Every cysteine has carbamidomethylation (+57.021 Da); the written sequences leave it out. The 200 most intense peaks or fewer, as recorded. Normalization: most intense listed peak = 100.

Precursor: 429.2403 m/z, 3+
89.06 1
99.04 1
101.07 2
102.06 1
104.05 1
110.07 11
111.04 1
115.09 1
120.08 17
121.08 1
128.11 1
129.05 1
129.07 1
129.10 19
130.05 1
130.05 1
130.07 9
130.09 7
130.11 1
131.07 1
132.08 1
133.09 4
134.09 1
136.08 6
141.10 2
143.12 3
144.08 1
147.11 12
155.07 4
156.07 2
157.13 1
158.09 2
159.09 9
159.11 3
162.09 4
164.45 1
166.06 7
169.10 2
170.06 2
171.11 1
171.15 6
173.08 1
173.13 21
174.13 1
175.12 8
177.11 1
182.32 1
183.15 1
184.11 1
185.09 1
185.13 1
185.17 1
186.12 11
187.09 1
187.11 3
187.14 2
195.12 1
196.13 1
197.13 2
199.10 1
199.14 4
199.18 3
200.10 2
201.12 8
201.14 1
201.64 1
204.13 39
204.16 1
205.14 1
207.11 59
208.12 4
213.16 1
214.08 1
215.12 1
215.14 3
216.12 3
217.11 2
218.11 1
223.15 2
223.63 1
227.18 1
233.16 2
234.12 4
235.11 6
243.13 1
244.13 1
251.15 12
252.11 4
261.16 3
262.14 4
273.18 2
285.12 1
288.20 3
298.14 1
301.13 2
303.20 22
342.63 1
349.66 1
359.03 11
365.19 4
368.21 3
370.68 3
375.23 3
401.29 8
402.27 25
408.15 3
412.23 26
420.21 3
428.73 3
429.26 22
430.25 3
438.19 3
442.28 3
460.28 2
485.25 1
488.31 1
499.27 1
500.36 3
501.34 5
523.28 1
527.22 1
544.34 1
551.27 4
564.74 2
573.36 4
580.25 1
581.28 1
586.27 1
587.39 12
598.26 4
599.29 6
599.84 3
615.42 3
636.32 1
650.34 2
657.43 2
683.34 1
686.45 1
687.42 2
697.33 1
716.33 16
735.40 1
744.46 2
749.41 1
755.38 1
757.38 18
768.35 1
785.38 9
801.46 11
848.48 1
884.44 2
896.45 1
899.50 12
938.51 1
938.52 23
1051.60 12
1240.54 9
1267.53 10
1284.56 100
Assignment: SFIHNWVVVGK
Est. probability: 99%
Lower-ranked matches: n/a
Modifications: none | Formula: C62H92N16O14 | Matched intensity: 42% | Bond coverage: 10 of 10 | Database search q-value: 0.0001 | Residues the ladder does not order: none
Matched peaks: y1 147.11; y2 204.13; y3 303.20; y4 402.27; y4++ 201.64; y5 501.34; y6 687.42; y7 801.46; y8 938.52; y9 1051.60; y10++ 599.84; b2 235.11; b4 485.25; b5 599.29; b6 785.38; b7 884.44; y1-H2O 129.10; y1-NH3 130.09; y2-H2O 186.12; y2-NH3 187.11; b4-H2O++ 234.12; b5-H2O 581.28; b6-NH3 768.35; a2 207.11; a6 757.38; int(IHN) 365.19; int(HNW) 438.19; int(NWVV) 499.27; int(IHNW) 551.27; imm. H 110.07; imm. F 120.08; imm. W 159.09; imm. F iso1 121.08; y2 iso1 205.14; a2 iso1 208.12

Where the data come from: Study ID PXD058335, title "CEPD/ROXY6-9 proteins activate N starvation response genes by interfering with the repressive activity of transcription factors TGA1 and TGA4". Sample source (organism): Arabidopsis thaliana. Peptides were produced with trypsin as the protease. Data acquired on Q Exactive HF. Multiply charged fragments may be listed at their singly charged m/z, since the data were charge-deconvoluted.